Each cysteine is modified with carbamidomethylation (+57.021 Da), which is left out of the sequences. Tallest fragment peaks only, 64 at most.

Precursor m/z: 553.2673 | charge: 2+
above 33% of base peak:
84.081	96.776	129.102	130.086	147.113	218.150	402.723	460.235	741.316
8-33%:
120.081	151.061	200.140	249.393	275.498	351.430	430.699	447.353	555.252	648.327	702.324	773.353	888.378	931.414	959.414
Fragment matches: y1+ +K = 147.113 | y2+ +A = 218.150 | y6+ = 648.327 | y7++ +R = 402.723 | y8++ +D = 460.235 | b5+ = 555.252 | b7+ +GE = 741.316 | b8+ +F = 888.378 | b9+ +A = 959.414 | y1-H2O+ = 129.102 | y1-NH3+ = 130.086 | y2-H2O+ = 200.140 | immonium K-NH3 = 84.081 | immonium F = 120.081
Sequences that fit:
1. ADDRPGEFAK: 99%
Formula: C47H72N14O17; Calculated mass: 1104.5200 Da; Error: +0.1 ppm; Intensity explained: 78%; Cleavages seen: 7 of 9; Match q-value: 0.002; Protein match: Putative cysteine protease YraA (yraA, O06006); Measured neutral mass: 1104.520 Da

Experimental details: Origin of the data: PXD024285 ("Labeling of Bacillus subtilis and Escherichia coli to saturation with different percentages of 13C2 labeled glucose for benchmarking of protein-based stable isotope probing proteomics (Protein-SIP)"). Organisms in this study: Escherichia coli and Bacillus subtilis subsp. subtilis 6051-HGW. The sample: strain: ATCC 6051; material: cells; medium: Bacillus minimal medium with glucose; treatment: glucose-2-13C labeling; dose: 0% 13C2 glucose (natural abundance). Enzyme used for proteolysis: trypsin. The measurements used Q Exactive Plus as the mass spectrometer and HCD for fragmentation.